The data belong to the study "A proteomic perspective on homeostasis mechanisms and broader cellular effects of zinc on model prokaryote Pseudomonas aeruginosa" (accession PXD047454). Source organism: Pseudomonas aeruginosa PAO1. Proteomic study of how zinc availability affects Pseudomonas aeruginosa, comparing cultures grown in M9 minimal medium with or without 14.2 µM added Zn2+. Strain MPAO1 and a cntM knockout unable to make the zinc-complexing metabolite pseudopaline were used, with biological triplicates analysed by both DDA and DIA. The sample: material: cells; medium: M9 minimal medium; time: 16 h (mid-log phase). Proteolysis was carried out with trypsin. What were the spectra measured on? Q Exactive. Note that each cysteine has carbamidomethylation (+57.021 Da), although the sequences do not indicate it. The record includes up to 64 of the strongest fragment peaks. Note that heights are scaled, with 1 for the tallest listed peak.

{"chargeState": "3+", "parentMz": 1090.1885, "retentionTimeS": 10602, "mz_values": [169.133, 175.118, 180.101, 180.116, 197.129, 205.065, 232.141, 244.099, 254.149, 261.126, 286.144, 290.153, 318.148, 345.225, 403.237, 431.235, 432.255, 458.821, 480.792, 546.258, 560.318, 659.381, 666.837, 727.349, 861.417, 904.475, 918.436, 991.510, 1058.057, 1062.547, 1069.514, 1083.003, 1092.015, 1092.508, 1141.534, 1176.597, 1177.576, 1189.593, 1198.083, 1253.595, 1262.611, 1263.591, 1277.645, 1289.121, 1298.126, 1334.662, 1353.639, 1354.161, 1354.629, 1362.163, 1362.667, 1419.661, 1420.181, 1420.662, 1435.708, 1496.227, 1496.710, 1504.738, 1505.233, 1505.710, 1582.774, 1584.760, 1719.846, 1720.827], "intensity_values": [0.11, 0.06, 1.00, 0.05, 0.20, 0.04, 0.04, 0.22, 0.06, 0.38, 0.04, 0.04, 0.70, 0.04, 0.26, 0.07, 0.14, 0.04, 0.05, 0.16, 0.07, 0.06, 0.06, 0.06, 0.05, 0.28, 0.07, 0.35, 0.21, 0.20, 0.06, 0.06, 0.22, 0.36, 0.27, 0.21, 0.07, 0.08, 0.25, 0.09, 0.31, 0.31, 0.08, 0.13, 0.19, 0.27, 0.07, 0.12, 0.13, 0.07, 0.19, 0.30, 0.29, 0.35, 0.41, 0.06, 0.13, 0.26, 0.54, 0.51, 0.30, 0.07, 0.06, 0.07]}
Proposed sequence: LM(+15.99)GLDQAELVNSFDHFTGTNASGSTVQSLGR
Conf.: 99%
Not ruled out: none
Molecular formula: C138H218N40O50S | Calculated monoisotopic mass: 3267.5466 Da | Share of listed intensity explained: 67% | Bond coverage: 24 of 30 | Organism: Pseudomonas aeruginosa | Precursor neutral mass: 3267.544 Da | Order not shown by the fragments: L1-M2, N11-D14, G23-T25
Marked peaks:
175.118 y1
197.129 b2-CH4SO
205.065 internal-M(+15.99)G
232.141 y2
254.149 b3-CH4SO
261.126 b2
290.153 a3
318.148 b3
345.225 y3
403.237 a4
431.235 b4
432.255 y4
546.258 b5
560.318 y5
659.381 y6
727.349 b7-H2O
904.475 y9
991.510 y10
1062.547 y11
1069.514 b10-NH3
1083.003 y21-H2O++
1092.015 y21++
1092.508 y21++ M+1
1141.534 y22++
1176.597 y12
1189.593 y23-NH3++
1198.083 y23++
1253.595 y24-H2O++
1262.611 y24++
1277.645 y13
1289.121 y25-H2O++
1298.126 y25++
1334.662 y14
1353.639 y26-NH3++
1362.163 y26++
1362.667 y26++ M+1
1419.661 y27++
1435.708 y15
1496.227 y29-NH3++
1504.738 y29++
1505.233 y29++ M+1
1582.774 y16
1719.846 y17